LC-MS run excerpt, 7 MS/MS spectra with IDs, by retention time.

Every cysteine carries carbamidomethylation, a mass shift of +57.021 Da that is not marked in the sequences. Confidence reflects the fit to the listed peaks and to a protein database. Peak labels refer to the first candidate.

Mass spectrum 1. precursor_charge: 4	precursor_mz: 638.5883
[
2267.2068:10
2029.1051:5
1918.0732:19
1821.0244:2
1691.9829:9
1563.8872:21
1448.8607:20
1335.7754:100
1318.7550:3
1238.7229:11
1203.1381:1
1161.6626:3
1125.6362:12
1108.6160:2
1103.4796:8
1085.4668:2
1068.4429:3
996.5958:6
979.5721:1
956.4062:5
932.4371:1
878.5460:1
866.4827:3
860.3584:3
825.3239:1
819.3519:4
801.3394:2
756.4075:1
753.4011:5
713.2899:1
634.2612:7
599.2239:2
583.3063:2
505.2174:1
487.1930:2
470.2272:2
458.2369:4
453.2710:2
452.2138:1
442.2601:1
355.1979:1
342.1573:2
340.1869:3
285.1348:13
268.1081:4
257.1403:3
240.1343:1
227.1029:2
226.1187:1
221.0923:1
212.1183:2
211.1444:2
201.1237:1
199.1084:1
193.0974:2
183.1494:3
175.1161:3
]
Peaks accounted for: y4 at 458.2369 | y8²⁺ at 442.2601 | y9 +I at 996.5958 | y10 +E at 1125.6362 | y11 +I at 1238.7229 | y12 +P at 1335.7754 | y13 +I at 1448.8607 | y14 +D at 1563.8872 | y15 +K at 1691.9829 | y16 +E at 1821.0244 | y17 +P at 1918.0732 | y20 +GYE at 2267.2068 | y20³⁺ at 756.4075 | b2 +FH at 285.1348 | b3 +G at 342.1573 | b4 +Y at 505.2174 | b5 +E at 634.2612 | b7 +PE at 860.3584 | b9 +KD at 1103.4796 | y7-NH3 at 753.4011 | y8-NH3 at 866.4827 | y9-NH3 at 979.5721 | y10-NH3 at 1108.6160 | y12-NH3 at 1318.7550 | y18-H2O at 2029.1051 | b9-H2O at 1085.4668 | a2 at 257.1403 | internal-IP-CO at 183.1494 | internal-GY-CO at 193.0974 | internal-EP-CO at 199.1084 | internal-IP at 211.1444 | internal-GY at 221.0923 | internal-EP at 227.1029 | internal-PIE at 340.1869 | internal-PEK at 355.1979 | internal-IPIE at 453.2710 | internal-PEKD at 470.2272 | internal-HGYE at 487.1930 | internal-PEKDI at 583.3063
Peptide: FHGYEPEKDIPIEIIGVRPGER
Match probability: 99%

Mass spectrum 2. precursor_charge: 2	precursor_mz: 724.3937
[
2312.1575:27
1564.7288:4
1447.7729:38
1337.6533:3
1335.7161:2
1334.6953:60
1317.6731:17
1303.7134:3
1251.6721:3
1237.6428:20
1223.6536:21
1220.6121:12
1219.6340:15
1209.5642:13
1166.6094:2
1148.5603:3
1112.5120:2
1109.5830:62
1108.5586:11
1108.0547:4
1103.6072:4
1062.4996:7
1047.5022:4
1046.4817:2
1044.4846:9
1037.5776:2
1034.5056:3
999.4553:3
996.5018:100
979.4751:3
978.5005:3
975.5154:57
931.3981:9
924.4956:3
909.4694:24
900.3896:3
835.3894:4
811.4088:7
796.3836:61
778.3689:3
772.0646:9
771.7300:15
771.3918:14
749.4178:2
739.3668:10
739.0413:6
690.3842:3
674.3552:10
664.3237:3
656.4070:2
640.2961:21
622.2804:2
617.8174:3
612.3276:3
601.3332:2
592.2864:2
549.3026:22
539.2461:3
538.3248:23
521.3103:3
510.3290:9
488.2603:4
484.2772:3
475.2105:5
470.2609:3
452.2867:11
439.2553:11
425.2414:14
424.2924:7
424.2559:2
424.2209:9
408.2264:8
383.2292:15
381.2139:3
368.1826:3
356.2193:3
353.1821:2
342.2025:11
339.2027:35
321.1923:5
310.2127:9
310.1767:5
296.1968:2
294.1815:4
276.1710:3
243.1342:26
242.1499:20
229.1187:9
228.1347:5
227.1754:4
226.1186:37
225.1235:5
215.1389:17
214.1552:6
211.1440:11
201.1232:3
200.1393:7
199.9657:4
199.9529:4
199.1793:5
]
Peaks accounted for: y2 +YK at 310.1767 | y3 +N at 424.2209 | y4 +D at 539.2461 | y5 +T at 640.2961 | y6 +V at 739.3668 | y7 +G at 796.3836 | y8 +I at 909.4694 | y9 +S at 996.5018 | y10 +I at 1109.5830 | y11 +Q at 1237.6428 | y12 +P at 1334.6953 | b2 +LP at 211.1440 | b3 +Q at 339.2027 | b4 +I at 452.2867 | y5-H2O at 622.2804 | y7-H2O at 778.3689 | y9-NH3 at 979.4751 | y11-H2O at 1219.6340 | y11-NH3 at 1220.6121 | y12-NH3 at 1317.6731 | b3-H2O at 321.1923 | b5-H2O at 521.3103 | a4 at 424.2924 | precursor at 1447.7729 | internal-IS at 201.1232 | internal-QI-CO at 214.1552 | internal-PQ at 226.1186 | internal-QI at 242.1499
Peptide: LPQISIGVTDNYK
Match probability: 99%

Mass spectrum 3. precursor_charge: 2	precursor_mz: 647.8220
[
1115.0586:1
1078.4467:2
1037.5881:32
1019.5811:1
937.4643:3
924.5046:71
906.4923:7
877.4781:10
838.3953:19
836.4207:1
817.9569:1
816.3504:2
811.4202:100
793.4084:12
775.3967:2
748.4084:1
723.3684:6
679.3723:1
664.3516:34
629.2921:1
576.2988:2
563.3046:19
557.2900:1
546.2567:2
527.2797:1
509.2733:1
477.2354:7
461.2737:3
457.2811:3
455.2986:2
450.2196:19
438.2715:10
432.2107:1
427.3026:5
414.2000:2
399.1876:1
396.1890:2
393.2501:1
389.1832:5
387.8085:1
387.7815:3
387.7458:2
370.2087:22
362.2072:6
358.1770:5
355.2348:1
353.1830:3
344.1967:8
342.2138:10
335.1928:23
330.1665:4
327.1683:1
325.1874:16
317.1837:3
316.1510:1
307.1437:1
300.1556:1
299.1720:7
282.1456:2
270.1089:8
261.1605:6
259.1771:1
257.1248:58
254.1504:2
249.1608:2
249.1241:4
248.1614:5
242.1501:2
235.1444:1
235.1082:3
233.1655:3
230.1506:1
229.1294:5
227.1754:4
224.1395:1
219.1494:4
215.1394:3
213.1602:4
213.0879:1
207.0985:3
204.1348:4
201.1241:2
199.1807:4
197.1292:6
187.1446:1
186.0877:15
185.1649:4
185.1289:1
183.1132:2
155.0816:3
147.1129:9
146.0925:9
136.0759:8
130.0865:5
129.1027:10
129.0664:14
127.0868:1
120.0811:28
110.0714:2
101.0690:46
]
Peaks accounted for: y1 +K at 147.1129 | y2 +G at 204.1348 | y4 +KE at 461.2737 | y5 +D at 576.2988 | y6 +F at 723.3684 | y7 +D at 838.3953 | y8 +V at 937.4643 | b3 +(pyro)-QVF at 358.1770 | b9²⁺ at 546.2567 | y1-H2O at 129.1027 | y1-NH3 at 130.0865 | y3-NH3 at 316.1510 | y6-H2O²⁺ at 353.1830 | b7-H2O at 816.3504 | a2 at 183.1132 | imm F at 120.0811
Peptide: (pyro)-QVFVDFDKEGK
Match probability: 90%
Apparently also in the isolation window: AGQLIFTLDSTK [z=2] - b2 at 129.0664 | y2 at 248.1614 | b3 at 257.1248 | y3 at 335.1928 | b4 at 370.2087 | y4 at 450.2196 | y5 at 563.3046 | y6 at 664.3516 | y7 at 811.4202 | y8 at 924.5046 | y9 at 1037.5881

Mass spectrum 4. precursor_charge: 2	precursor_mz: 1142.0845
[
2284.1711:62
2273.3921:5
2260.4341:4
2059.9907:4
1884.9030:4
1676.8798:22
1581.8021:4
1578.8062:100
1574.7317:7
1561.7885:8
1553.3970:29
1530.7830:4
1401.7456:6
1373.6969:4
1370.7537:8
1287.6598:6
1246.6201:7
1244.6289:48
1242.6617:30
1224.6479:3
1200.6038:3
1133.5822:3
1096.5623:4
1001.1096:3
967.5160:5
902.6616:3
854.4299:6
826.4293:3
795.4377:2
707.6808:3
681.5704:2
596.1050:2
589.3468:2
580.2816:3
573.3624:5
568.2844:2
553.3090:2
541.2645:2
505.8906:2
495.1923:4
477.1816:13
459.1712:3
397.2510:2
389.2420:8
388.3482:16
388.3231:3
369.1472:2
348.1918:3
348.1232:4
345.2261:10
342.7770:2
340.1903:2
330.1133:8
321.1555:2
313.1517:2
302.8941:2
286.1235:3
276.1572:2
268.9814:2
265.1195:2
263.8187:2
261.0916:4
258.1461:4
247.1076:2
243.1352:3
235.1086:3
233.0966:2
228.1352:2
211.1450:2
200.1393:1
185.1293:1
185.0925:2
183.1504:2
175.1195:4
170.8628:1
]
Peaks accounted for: y2 +EK at 276.1572 | y3 +L at 389.2420 | y5 +AL at 573.3624 | y11 at 1242.6617 | y12 +K at 1370.7537 | b2 +EM at 261.0916 | b3 +S at 348.1232 | b4 +F at 495.1923 | y2-H2O at 258.1461 | y11-H2O at 1224.6479 | b3-H2O at 330.1133 | b4-H2O at 477.1816 | a2 at 233.0966 | precursor-NH3²⁺ at 1133.5822
Peptide: EMSFISFAKPDKEAEALLEK
Match probability: 90%

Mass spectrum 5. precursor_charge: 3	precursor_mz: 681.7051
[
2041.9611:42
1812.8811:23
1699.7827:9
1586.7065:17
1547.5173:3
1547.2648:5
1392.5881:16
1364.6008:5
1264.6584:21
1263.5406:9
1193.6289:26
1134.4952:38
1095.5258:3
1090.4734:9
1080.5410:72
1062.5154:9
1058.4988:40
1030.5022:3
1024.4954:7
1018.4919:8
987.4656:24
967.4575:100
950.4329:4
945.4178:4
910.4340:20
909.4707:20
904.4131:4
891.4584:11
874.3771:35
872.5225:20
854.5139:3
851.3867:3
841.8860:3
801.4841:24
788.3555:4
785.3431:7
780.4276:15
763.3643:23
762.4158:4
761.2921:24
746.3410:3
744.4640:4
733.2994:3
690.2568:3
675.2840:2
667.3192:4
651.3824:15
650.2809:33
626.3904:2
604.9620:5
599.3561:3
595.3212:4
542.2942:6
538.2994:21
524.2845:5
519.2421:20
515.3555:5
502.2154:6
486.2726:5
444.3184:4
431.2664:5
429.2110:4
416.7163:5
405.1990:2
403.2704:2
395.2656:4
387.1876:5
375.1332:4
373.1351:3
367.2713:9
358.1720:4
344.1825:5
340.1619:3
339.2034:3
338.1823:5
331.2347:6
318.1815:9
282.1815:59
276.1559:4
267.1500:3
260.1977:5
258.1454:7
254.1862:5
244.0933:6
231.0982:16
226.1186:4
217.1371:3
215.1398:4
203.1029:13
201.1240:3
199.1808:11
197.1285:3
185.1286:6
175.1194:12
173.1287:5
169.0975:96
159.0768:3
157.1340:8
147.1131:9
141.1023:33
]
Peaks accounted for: y1 +K at 147.1131 | y2 +I at 260.1977 | y3 +A at 331.2347 | y4 +I at 444.3184 | y5 +A at 515.3555 | y7 +TQ at 744.4640 | y8 +G at 801.4841 | y9 +A at 872.5225 | b5 at 690.2568 | b6 +A at 761.2921 | b7 +L at 874.3771 | b8 +L at 987.4656 | b9 +A at 1058.4988 | y6-NH3 at 626.3904 | y9-H2O at 854.5139 | a6 at 733.2994 | a9 at 1030.5022
Peptide: MEYEHALLAIAGTQAIAIK
Match probability: 99%

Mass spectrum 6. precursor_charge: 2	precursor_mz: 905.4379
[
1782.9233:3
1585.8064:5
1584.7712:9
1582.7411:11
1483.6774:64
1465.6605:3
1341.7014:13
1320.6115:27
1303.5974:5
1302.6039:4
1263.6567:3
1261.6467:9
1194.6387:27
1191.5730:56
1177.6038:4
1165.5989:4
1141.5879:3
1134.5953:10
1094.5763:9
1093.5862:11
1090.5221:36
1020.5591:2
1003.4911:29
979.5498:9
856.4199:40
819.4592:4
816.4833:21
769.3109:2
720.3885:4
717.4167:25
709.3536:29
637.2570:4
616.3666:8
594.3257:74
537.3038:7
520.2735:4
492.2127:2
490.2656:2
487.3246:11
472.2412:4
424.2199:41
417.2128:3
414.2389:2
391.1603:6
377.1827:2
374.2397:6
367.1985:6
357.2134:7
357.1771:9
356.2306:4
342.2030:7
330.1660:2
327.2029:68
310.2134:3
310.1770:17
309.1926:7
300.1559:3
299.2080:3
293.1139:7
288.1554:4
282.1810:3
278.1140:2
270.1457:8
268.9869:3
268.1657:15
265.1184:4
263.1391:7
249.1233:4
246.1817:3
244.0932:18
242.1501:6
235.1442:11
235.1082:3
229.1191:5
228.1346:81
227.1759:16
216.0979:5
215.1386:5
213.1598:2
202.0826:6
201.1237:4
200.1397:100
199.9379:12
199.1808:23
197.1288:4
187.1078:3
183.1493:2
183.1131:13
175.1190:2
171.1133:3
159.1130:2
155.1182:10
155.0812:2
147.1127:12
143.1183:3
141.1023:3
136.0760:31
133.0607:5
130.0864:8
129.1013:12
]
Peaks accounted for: y1 +K at 147.1127 | y2 +Y at 310.1770 | y3 +G at 367.1985 | y4 +G at 424.2199 | y5 +L at 537.3038 | y6 +G at 594.3257 | y7 +D at 709.3536 | y8 +F at 856.4199 | y9 +F at 1003.4911 | y10 +S at 1090.5221 | y11 +T at 1191.5730 | y12 +E at 1320.6115 | y13 +Y at 1483.6774 | y14 +V at 1582.7411 | b2 +NL at 228.1346 | b3 +V at 327.2029 | b4 +Y at 490.2656 | y1-H2O at 129.1013 | y1-NH3 at 130.0864 | y5-NH3 at 520.2735 | y12-H2O at 1302.6039 | y12-NH3 at 1303.5974 | y13-H2O at 1465.6605 | b3-H2O at 309.1926 | a2 at 200.1397 | a3 at 299.2080 | internal-GL-CO at 143.1183 | internal-GL at 171.1133 | internal-LV at 213.1598 | internal-SF at 235.1082 | internal-VY-CO at 235.1442 | internal-VY at 263.1391 | internal-YE-CO at 265.1184 | internal-GGY at 278.1140 | internal-YE at 293.1139 | imm Y at 136.0760
Peptide: NLVYETSFFDGLGGYK
Match probability: 99%

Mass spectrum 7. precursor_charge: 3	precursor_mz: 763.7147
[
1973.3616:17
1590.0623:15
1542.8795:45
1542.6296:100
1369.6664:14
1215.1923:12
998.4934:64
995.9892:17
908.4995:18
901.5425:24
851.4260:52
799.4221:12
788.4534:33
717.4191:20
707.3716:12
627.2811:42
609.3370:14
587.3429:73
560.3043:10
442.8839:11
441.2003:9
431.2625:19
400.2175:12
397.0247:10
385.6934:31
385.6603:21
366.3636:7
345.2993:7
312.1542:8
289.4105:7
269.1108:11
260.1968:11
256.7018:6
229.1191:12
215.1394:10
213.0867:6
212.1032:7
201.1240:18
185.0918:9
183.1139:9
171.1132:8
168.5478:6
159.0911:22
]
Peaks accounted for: y2 +LK at 260.1968 | y4 +GN at 431.2625 | y5 +E at 560.3043 | y6 +F at 707.3716 | y8 +SG at 851.4260 | y9 +F at 998.4934 | b2 +EV at 229.1191 | a2 at 201.1240
Peptide: EVSSDYLGILDVFSGFEGNLK
Match probability: 90%

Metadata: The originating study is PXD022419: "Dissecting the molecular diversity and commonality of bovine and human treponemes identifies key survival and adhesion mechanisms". The sample: organism: Treponema phagedenis; material: cell pellet. The protease here was trypsin. Instrument of acquisition: Q Exactive.